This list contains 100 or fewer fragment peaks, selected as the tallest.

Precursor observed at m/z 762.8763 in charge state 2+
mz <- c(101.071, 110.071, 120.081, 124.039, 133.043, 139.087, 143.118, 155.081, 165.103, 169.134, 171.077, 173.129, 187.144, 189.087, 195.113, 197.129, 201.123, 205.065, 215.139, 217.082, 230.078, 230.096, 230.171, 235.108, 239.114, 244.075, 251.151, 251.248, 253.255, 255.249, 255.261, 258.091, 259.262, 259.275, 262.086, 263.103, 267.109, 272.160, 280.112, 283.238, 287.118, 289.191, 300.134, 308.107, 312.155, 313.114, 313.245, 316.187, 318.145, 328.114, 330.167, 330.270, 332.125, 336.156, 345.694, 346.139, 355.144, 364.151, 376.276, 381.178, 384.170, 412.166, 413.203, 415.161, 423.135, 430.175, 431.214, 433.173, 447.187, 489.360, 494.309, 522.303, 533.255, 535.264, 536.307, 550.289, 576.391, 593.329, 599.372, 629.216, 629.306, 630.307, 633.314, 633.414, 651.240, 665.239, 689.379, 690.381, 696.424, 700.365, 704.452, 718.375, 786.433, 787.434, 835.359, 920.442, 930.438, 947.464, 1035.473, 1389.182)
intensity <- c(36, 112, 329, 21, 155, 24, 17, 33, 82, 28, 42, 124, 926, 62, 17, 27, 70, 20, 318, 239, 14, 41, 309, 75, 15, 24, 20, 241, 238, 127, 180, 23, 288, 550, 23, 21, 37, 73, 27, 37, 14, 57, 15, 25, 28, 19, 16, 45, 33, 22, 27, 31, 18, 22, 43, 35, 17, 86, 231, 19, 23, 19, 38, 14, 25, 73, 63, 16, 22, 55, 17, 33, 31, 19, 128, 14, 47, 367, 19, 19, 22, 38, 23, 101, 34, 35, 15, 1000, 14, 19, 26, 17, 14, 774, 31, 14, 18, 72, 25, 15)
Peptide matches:
- TITDFC(cam)PPGC(cam)K(tmt)	99%
Elemental formula: C63[13C]4H106N15[15N]O20S2; Error: +4.3 ppm; Intensity explained: 61%; Cleavages seen: 9 of 10; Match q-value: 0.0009; Observed mass: 1523.738 Da
Identified fragments: 120.081 = immonium F; 133.043 = immonium C(cam); 155.081 = internal-PG; 187.144 = a2; 189.087 = internal-TD-CO; 195.113 = internal-PP; 197.129 = b2-H2O; 215.139 = b2; 217.082 = internal-TD; 230.096 = internal-C(cam)P-CO; 230.171 = whole tag; 235.108 = internal-DF-CO; 258.091 = internal-C(cam)P; 263.103 = internal-DF; 280.112 = internal-FC(cam)-CO; 308.107 = internal-FC(cam); 312.155 = internal-ITD-H2O; 316.187 = b3; 330.167 = internal-ITD; 346.139 = internal-TDF-H2O; 355.144 = internal-C(cam)PP; 364.151 = internal-TDF; 376.276 = y1; 412.166 = internal-C(cam)PPG; 413.203 = b4-H2O; 423.135 = internal-DFC(cam); 431.214 = b4; 536.307 = y2; 593.329 = y3; 690.381 = y4; 787.434 = y5; 835.359 = b7; 930.438 = y6-NH3; 947.464 = y6

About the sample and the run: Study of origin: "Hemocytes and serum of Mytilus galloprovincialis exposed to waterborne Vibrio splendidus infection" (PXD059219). This one is from Mytilus galloprovincialis. Mediterranean mussels were challenged with waterborne Vibrio splendidus for 24 hours and hemolymph proteomes were compared with unchallenged controls. Hemocytes and serum were analysed separately, each as a TMT 10-plex of 5 control and 5 infected pools, fractionated into 8 high-pH fractions. The protease here was trypsin. The mass spectrometer was LTQ Orbitrap Elite.